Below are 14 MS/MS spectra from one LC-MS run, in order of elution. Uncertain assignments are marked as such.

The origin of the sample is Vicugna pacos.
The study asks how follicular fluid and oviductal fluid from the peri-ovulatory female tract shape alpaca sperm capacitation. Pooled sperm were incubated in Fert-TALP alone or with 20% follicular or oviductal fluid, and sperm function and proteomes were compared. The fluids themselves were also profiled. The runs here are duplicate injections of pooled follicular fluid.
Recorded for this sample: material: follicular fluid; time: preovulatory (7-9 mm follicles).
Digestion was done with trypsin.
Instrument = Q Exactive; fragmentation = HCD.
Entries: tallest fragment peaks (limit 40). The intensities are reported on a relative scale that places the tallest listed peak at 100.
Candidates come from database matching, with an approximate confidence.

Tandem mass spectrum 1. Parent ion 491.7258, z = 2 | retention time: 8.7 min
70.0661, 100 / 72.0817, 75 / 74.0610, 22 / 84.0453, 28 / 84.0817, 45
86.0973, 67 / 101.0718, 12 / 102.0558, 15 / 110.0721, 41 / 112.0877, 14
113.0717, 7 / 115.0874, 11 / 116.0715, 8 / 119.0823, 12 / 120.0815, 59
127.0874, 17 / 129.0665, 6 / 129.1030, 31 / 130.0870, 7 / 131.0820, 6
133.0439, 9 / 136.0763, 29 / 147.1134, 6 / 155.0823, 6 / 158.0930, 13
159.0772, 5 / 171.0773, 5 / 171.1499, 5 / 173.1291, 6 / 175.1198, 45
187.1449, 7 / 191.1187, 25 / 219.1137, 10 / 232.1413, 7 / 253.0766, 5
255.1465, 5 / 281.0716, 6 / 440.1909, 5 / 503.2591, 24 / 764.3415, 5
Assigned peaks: -
Assignment: no peptide assigned

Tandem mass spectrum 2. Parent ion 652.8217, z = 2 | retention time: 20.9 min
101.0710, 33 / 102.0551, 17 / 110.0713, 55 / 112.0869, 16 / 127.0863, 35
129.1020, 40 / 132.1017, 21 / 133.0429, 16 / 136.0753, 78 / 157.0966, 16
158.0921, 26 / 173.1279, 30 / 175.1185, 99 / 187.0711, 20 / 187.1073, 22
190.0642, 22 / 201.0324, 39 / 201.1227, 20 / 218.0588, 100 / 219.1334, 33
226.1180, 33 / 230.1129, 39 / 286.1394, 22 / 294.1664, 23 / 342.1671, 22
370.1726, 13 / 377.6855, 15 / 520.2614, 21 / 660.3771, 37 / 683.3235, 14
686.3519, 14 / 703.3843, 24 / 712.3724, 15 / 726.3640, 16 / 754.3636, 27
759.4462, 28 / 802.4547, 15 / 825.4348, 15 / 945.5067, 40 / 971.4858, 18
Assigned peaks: -
Assignment: no confident match

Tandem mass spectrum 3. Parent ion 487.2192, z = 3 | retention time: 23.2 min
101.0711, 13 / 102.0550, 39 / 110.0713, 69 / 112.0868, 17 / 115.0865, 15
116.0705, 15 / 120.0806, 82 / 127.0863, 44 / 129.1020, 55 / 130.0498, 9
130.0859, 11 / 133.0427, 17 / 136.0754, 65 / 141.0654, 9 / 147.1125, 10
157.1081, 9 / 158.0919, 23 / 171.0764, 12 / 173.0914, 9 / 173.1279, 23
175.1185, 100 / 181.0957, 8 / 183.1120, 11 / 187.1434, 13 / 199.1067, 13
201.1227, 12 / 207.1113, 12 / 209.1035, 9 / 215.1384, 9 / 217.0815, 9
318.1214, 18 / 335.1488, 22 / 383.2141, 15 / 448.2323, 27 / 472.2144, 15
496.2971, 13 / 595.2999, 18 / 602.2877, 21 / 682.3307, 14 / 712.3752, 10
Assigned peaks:
m/z 175.12: y1 +R
m/z 335.15: y2 +C(+57.02)
m/z 448.23: y3 +I
m/z 595.30: y4 +F
m/z 682.33: y5 +S
m/z 157.11: y1-H2O
m/z 158.09: y1-NH3
m/z 318.12: y2-NH3
m/z 102.06: immonium E
m/z 112.09: immonium R-NH3
m/z 120.08: immonium F
m/z 133.04: immonium C(cam)
Assignment: KC(+57.02)EEETSFIC(+57.02)R with an M+1 precursor (secure)
Bonds covered: 5 of 10

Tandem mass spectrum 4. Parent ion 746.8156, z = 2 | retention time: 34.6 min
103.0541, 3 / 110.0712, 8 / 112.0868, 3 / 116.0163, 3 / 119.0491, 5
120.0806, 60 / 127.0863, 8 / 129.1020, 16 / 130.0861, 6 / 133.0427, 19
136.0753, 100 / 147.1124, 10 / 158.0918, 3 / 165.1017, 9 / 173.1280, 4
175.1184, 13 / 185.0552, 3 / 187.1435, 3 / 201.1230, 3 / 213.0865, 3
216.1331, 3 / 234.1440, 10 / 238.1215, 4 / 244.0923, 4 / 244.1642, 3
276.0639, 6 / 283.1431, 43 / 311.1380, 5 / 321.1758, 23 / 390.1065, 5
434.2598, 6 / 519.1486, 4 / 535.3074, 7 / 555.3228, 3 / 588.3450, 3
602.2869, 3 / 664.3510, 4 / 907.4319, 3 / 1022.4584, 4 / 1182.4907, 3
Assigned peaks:
m/z 147.11: y1 +K
m/z 234.14: y2 +S
m/z 321.18: y3 +S
m/z 434.26: y4 +I
m/z 535.31: y5 +T
m/z 664.35: y6 +E
m/z 907.43: y8 +NQ(+0.98)
m/z 1022.46: y9 +D
m/z 1182.49: y10 +C(+57.02)
m/z 311.14: b2 +YF
m/z 129.10: y1-H2O
m/z 130.09: y1-NH3
m/z 216.13: y2-H2O
m/z 283.14: a2
m/z 173.13: int(IS-CO)
m/z 201.12: int(IS)
m/z 244.09: int(NQ(+0.98))
m/z 276.06: int(C(+57.02)D)
m/z 390.11: int(C(+57.02)DN)
m/z 519.15: int(C(+57.02)DNQ(+0.98))
m/z 120.08: immonium F
m/z 133.04: immonium C(cam)
m/z 136.08: immonium Y
Assignment: YFC(+57.02)DNQ(+0.98)ETISSK (favoured) / YFC(+57.02)DN(+0.98)QETISSK (outside chance)

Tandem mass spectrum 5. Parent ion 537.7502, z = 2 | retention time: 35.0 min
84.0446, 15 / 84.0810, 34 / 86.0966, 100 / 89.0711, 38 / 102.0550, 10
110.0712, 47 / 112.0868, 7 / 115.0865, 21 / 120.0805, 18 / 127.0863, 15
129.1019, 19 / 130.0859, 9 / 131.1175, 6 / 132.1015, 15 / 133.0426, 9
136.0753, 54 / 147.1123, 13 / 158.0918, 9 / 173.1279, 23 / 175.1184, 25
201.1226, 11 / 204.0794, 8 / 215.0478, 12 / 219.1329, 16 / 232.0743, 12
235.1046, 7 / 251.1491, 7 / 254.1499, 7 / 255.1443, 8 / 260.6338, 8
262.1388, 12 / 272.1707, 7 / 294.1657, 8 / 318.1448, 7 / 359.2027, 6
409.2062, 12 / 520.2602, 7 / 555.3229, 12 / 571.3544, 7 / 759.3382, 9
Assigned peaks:
m/z 147.11: y1 +K
m/z 262.14: y2 +D
m/z 409.21: y3 +F
m/z 232.07: b2 +AC(+57.02)
m/z 129.10: y1-H2O
m/z 130.09: y1-NH3
m/z 204.08: a2
m/z 84.08: immonium K-NH3
m/z 120.08: immonium F
m/z 133.04: immonium C(cam)
m/z 136.08: immonium Y
Assignment: AC(+57.02)YATVFDK (favoured)

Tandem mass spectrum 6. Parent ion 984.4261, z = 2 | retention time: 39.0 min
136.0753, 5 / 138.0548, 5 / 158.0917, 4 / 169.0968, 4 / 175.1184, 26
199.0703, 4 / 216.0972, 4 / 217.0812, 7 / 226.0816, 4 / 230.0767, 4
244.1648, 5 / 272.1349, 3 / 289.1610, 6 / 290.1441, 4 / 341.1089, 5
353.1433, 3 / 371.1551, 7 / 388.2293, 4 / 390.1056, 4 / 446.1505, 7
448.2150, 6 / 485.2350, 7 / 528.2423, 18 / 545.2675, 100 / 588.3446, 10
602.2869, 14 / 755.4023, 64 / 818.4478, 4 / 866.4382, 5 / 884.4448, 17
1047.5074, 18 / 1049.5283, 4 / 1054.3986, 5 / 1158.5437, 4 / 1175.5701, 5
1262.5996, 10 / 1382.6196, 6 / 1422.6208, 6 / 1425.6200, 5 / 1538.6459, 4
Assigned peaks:
m/z 175.12: y1 +R
m/z 448.22: y4 +GSE
m/z 545.27: y5 +P
m/z 755.40: y7 +PI
m/z 884.44: y8 +E
m/z 1047.51: y9 +Y
m/z 1175.57: y10 +Q
m/z 1262.60: y11 +S
m/z 1422.62: y12 +C(+57.02)
m/z 158.09: y1-NH3
m/z 528.24: y5-NH3
m/z 866.44: y8-H2O
m/z 1158.54: y10-NH3
m/z 169.10: b2-H2O
m/z 199.07: int(SE-H2O)
m/z 216.10: int(SQ)
m/z 217.08: int(SE)
m/z 230.08: int(ND)
m/z 371.16: int(PGSE)
m/z 390.11: int(NDC(+57.02))
m/z 446.15: int(SEND)
m/z 136.08: immonium Y
Assignment: VSENDC(+57.02)SQYEPIPGSER with an M+1 precursor (secure)
Bonds covered: 9 of 16

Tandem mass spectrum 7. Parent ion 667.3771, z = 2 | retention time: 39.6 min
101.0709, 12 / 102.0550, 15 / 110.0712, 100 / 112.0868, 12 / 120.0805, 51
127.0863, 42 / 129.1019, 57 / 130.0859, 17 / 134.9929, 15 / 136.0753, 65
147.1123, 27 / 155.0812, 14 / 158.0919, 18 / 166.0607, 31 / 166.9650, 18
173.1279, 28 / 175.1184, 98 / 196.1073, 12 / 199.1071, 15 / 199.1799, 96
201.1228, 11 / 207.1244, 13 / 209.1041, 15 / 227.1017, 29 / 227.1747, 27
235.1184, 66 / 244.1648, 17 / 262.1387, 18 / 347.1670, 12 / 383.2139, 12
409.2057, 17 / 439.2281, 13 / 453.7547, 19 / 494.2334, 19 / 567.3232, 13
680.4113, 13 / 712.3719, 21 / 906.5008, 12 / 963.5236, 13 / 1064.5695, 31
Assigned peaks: -
Assignment: unidentified

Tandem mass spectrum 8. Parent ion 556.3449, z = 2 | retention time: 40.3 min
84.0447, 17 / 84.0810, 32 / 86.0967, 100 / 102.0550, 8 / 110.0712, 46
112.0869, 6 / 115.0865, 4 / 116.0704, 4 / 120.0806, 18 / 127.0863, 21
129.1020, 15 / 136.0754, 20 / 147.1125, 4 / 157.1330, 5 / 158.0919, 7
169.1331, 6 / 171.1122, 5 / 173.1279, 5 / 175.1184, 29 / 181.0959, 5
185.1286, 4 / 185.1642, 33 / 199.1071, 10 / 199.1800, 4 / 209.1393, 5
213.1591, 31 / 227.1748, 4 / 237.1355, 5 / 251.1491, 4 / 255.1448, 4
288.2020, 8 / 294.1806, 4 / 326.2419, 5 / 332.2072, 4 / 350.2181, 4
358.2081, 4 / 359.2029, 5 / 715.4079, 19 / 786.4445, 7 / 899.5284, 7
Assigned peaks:
m/z 175.12: y1 +R
m/z 715.41: y7
m/z 358.21: y7++
m/z 786.44: y8 +A
m/z 899.53: y9 +L
m/z 213.16: b2 +VL
m/z 326.24: b3 +L
m/z 158.09: y1-NH3
m/z 185.16: a2
m/z 157.13: int(LA-CO)
m/z 171.11: int(PT-CO)
m/z 181.10: int(PT-H2O)
m/z 185.13: int(LA)
m/z 199.11: int(PT)
m/z 199.18: int(LL-CO)
m/z 227.17: int(LL)
m/z 86.10: immonium L/I
m/z 112.09: immonium R-NH3
Assignment: VLLAPTLAASR (favoured)

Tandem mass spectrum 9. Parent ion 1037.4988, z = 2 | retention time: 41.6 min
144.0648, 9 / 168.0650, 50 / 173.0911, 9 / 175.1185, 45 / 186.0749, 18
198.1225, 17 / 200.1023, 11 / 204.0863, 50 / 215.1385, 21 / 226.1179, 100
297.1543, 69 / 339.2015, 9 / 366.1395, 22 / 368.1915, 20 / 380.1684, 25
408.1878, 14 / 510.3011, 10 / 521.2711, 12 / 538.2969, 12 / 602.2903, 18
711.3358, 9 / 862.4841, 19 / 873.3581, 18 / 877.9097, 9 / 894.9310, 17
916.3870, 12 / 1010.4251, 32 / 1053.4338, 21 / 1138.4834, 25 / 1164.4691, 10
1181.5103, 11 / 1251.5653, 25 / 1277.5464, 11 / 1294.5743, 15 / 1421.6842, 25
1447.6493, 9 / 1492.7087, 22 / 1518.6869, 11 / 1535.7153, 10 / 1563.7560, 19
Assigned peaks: -
Assignment: no confident match

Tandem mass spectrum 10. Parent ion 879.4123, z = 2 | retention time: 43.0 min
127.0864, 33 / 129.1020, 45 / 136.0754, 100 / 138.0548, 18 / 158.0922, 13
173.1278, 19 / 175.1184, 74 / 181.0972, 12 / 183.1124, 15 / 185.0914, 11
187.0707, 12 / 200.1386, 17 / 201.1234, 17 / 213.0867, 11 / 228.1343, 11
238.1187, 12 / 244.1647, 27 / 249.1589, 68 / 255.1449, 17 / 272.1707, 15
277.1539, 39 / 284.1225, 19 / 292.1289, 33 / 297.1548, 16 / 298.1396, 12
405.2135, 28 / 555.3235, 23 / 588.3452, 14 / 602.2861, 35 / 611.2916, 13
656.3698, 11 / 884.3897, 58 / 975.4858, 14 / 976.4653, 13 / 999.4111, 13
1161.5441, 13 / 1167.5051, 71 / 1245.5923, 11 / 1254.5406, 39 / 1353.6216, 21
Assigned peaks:
m/z 175.12: y1 +R
m/z 611.29: y4 +YVC(+71.04)
m/z 884.39: y7 +SGE
m/z 999.41: y8 +D
m/z 1167.51: y10 +PA
m/z 1254.54: y11 +S
m/z 1353.62: y12 +V
m/z 277.15: b2 +LY
m/z 405.21: b3 +Q
m/z 158.09: y1-NH3
m/z 249.16: a2
m/z 185.09: int(SP)
m/z 187.07: int(AD)
m/z 200.14: int(QV-CO)
m/z 228.13: int(QV)
m/z 284.12: int(PAD)
m/z 292.13: int(YQ)
m/z 136.08: immonium Y
Assignment: LYQVSPADSGEYVC(+71.04)R (favoured)

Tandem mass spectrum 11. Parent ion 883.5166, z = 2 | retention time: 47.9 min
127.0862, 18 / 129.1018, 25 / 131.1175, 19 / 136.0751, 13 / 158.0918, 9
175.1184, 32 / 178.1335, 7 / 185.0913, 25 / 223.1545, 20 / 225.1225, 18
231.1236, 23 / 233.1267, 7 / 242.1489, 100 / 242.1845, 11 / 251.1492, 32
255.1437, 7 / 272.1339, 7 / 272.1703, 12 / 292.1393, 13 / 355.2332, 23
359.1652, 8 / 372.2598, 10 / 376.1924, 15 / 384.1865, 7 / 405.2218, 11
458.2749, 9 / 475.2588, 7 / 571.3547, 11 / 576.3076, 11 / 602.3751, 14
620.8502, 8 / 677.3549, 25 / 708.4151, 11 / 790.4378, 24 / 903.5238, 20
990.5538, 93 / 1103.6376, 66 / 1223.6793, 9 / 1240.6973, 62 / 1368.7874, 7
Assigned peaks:
m/z 175.12: y1 +R
m/z 376.19: y3 +SN
m/z 475.26: y4 +V
m/z 576.31: y5 +T
m/z 677.35: y6 +T
m/z 790.44: y7 +L
m/z 903.52: y8 +L
m/z 990.55: y9 +S
m/z 1103.64: y10 +L
m/z 1240.70: y11 +H
m/z 620.85: y11++
m/z 242.15: b2 +LQ
m/z 355.23: b3 +L
m/z 158.09: y1-NH3
m/z 272.13: y2-NH3
m/z 359.17: y3-NH3
m/z 1223.68: y11-NH3
m/z 225.12: b2-NH3
m/z 223.15: int(HL-CO)
m/z 251.15: int(HL)
Assignment: LQLK(+43.01)HLSLLTTVSNR (probable)
Bonds covered: 12 of 14

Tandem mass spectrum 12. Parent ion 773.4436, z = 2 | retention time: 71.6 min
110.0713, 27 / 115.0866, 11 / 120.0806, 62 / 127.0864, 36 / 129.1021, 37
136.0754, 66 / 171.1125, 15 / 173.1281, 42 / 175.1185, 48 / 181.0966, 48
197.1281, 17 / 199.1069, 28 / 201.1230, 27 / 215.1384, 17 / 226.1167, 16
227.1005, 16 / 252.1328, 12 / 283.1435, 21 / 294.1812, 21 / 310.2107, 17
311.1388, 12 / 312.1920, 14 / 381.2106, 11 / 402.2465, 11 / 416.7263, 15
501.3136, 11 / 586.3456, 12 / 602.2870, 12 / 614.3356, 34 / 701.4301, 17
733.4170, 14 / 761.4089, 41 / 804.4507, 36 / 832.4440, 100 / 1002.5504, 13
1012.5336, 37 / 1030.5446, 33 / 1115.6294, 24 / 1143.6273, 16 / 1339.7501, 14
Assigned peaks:
m/z 614.34: b5
m/z 761.41: b6 +F
m/z 832.44: b7 +A
m/z 416.73: b7++
m/z 1030.54: b9 +PT
m/z 1143.63: b10 +L
m/z 171.11: y2-H2O
m/z 1012.53: b9-H2O
m/z 1339.75: b12-H2O
m/z 586.35: a5
m/z 733.42: a6
m/z 804.45: a7
m/z 1002.55: a9
m/z 1115.63: a10
m/z 294.18: int(PTL-H2O)
m/z 312.19: int(PTL)
m/z 120.08: immonium F
Assignment: RNPFVFAPTLLTVA (probable)
Bonds covered: 5 of 13

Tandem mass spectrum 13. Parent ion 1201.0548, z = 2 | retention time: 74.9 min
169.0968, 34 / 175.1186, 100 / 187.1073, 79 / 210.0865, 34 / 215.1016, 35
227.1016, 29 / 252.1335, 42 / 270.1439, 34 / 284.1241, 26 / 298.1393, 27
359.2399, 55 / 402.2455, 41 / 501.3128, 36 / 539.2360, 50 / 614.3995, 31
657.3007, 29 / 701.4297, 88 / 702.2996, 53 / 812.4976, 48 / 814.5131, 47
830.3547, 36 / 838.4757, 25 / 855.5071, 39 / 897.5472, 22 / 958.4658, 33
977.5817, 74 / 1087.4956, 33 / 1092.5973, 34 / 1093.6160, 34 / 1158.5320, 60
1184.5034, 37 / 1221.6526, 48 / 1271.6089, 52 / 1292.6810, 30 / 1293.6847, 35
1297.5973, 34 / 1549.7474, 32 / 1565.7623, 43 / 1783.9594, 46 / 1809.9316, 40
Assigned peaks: -
Assignment: none found

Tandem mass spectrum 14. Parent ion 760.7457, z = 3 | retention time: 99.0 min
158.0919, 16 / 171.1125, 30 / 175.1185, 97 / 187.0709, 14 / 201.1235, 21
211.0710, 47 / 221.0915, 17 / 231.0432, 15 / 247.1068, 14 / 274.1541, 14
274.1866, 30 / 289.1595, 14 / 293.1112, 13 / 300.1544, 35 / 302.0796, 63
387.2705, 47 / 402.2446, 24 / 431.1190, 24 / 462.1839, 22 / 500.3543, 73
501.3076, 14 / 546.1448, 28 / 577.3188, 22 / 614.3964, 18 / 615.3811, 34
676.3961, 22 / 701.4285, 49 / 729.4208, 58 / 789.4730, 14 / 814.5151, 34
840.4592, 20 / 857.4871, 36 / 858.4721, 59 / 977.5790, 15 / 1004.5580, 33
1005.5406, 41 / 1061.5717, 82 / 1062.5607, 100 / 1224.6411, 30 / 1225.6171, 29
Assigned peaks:
m/z 175.12: y1 +R
m/z 1005.54: y8
m/z 1062.56: y9 +G
m/z 158.09: y1-NH3
Assignment: LNTYNDKALALGALQNIQYR with an M+1 precursor (outside chance) / RKSASPRPAGSESLRPFSPPR (outside chance)